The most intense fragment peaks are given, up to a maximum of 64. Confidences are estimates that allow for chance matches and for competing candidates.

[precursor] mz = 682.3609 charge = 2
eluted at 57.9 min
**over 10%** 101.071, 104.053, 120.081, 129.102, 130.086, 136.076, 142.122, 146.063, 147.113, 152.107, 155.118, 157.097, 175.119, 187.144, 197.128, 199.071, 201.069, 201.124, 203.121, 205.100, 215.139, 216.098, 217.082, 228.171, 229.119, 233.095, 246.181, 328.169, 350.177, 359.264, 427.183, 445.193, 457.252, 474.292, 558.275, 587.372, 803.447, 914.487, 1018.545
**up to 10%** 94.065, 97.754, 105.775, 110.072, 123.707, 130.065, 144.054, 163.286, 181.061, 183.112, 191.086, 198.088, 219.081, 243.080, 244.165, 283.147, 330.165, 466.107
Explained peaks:
mz,ion
147.113,y(1) +K
246.181,y(2) +V
359.264,y(3) +I
474.292,y(4) +D
587.372,y(5) +I
803.447,y(7) +SE
1018.545,y(9) +SQ
215.139,b(2) +IT
129.102,y(1)-H2O
130.086,y(1)-NH3
228.171,y(2)-H2O
914.487,y(8)-NH3
457.252,y(8)-H2O++
197.128,b(2)-H2O
328.169,b(3)-H2O
187.144,a(2)
191.086,int MS-CO
198.088,int SQ-H2O
199.071,int SE-H2O
201.069,int MS-H2O
201.124,int ID-CO
205.100,int TM-CO
216.098,int SQ
217.082,int SE
219.081,int MS
229.119,int ID
233.095,int TM
330.165,int SEI
445.193,int SEID
101.071,Q immonium
104.053,M immonium
Assignment: ITMSQSEIDIVK 99%
Molecular formula: C58H102N14O21S
Precursor error: +0.6 ppm
Intensity explained: 69%
Bonds covered: 8 of 11
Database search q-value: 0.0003
Species: Priestia megaterium
Observed mass: 1362.707 Da

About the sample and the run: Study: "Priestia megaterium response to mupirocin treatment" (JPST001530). Sample organism: Priestia megaterium NBRC 15308 = ATCC 14581. Proteolysis: trypsin. Tandem mass spectra were obtained on Q Exactive.